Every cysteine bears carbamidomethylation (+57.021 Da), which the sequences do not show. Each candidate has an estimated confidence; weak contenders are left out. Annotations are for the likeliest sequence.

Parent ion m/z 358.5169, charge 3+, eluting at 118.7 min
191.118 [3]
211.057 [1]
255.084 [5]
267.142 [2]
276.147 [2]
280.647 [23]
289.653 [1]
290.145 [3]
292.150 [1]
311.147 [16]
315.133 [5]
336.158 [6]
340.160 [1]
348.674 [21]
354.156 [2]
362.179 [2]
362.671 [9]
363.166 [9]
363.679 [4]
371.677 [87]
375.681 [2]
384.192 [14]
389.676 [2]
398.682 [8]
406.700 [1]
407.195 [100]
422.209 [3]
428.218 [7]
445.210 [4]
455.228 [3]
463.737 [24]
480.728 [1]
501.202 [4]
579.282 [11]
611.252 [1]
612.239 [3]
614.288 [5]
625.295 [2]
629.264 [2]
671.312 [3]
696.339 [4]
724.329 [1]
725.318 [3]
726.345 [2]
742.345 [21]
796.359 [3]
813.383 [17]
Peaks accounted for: none
Top candidate: no peptide assigned

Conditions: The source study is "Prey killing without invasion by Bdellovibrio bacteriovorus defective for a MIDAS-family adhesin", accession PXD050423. Conditions of this sample: organism: Escherichia coli prey with Bdellovibrio bacteriovorus predator; strain: B. bacteriovorus HD100 Δbd0875 on E. coli S17-1; material: empty bdelloplasts enriched by Percoll gradient; genotype: predator deletion of bd0875 (MIDAS adhesin). The digestion used trypsin. Which instrument and fragmentation? Q Exactive and HCD.